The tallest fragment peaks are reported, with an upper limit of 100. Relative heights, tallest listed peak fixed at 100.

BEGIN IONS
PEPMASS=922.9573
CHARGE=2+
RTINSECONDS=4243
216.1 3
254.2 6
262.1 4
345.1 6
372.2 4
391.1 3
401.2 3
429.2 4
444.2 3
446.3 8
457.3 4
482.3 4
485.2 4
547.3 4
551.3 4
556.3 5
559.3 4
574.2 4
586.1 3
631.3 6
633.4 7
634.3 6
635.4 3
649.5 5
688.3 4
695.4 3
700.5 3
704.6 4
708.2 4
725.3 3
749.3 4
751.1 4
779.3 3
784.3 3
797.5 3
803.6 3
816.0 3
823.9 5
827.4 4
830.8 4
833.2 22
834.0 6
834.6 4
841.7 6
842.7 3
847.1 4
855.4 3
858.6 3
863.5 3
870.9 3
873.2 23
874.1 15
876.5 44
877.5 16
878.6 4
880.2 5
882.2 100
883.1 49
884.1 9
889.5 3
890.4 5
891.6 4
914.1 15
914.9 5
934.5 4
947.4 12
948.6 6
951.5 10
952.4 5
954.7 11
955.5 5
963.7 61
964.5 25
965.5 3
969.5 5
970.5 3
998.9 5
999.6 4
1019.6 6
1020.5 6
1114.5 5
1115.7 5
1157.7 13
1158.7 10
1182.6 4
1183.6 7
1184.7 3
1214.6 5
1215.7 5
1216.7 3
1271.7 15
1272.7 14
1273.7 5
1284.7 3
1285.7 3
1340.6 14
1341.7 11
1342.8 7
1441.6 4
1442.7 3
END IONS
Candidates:
  SQETQGGPLAPMTGTIEK - very strong
Modifications: none | Intensity explained: 25% | Bond coverage: 9 of 17 | Protein's organism: Homo sapiens | Precursor neutral mass: 1843.900 Da | Termini: one end was not made by the enzyme | Stretches of unproven order: S1-Q2, P8-L9, P11-T13, G14-K18
Interpreted peaks:
- 547.3: y5
- 876.5: y8
- 947.4: y9
- 1157.7: y11
- 1214.6: y12
- 1271.7: y13
- 216.1: b2
- 345.1: b3
- 446.3: b4
- 631.3: b6
- 688.3: b7
- 969.5: b10
- 372.2: y3-NH3
- 429.2: b4-NH3
- 556.3: b5-H2O
- 951.5: b10-H2O
- 914.1: parent-H2O++
- 877.5: y8 iso1
- 970.5: b10 iso1
- 1158.7: y11 iso1
- 1215.7: y12 iso1
- 1272.7: y13 iso1

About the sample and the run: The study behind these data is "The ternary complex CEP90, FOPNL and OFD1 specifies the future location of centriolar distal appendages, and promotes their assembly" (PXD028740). The analysed material came from Homo sapiens. Recorded for this sample: strain: HEK293 Flp-In T-REx; material: centrosome-nucleus complexes; extract: streptavidin pull-down (BioID). The protease here was trypsin. The mass spectrometer used was Orbitrap Fusion, with CID as the fragmentation method. Fragment tolerance: 0.5 m/z.